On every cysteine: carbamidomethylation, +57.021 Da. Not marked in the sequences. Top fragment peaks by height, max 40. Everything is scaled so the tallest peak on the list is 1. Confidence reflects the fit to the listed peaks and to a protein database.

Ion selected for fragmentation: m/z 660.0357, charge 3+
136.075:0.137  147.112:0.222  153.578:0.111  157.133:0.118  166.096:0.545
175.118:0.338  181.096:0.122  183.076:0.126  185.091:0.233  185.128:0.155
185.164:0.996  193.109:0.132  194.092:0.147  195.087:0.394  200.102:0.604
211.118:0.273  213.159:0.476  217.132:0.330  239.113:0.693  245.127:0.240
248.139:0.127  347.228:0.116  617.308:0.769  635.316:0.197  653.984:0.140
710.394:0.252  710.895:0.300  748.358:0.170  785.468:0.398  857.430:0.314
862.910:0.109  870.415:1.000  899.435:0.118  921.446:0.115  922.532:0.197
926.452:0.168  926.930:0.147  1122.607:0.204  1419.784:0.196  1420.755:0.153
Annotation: 147.112 is y1+; 347.228 is y3+; 785.468 is y7+; 922.532 is y8+; 1122.607 is y10+; 1419.784 is y13+; 710.394 is y13++; 213.159 is b2+; 185.164 is a2+; 635.316 is internal-PSIAEH; 710.895 is y13++ M+1
Ranked matches:
1. VIAQFPSIAEHPLIDTVK (prob. 90%)
Mods: none
Molecular formula: C92H148N22O26
Calculated mass: 1977.0935 Da
Precursor mass error: -4.2 ppm
Explained intensity: 31%
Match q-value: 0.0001
Protein's organism: Nitrospira moscoviensis
Measured neutral mass: 1977.085 Da
Residues the ladder does not order: V1-I2, A3-F5, P6-I8, A9-E10, P12-D15, T16-V17

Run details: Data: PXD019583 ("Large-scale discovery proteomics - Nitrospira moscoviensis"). Source species: Nitrospira moscoviensis. The sample: run type: fraction series; strain: M-1; genome: NZ_CP011801.1; material: cells; medium: NOB mineral salts medium with nitrite; setting: membrane bioreactor, steady state; extract: soluble protein fraction, high pH reversed-phase fractionated; fraction: high pH fraction 7. Digestion was done with trypsin. Instrument for these spectra: Q Exactive.